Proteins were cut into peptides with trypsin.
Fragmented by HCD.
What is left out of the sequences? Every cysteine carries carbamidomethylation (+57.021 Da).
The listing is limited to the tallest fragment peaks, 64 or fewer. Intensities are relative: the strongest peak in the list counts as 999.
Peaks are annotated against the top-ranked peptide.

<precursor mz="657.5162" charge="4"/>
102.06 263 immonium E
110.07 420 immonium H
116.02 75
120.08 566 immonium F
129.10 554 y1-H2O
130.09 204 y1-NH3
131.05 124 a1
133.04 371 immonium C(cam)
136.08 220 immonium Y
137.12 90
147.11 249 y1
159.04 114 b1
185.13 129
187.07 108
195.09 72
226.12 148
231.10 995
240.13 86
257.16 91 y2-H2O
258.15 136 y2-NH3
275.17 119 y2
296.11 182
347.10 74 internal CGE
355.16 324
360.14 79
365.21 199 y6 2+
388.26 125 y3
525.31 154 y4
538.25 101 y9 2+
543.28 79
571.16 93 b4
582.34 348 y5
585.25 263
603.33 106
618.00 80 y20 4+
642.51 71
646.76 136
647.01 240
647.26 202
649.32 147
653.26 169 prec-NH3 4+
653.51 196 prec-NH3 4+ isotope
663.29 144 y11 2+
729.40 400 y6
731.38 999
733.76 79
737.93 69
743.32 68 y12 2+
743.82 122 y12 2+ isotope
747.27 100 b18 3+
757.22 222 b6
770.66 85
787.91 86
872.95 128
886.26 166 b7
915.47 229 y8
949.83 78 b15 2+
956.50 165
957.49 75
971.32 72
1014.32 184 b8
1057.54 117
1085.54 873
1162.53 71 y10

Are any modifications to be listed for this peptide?
Yes, the following: carbamylation on the N-terminus.

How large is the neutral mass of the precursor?
2626.036 Da, the result of (m/z minus 1.00728) times 4.

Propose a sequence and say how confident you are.
  [Carbamyl]-DCDHADEQKCYSCGEFGHIQK - 0.99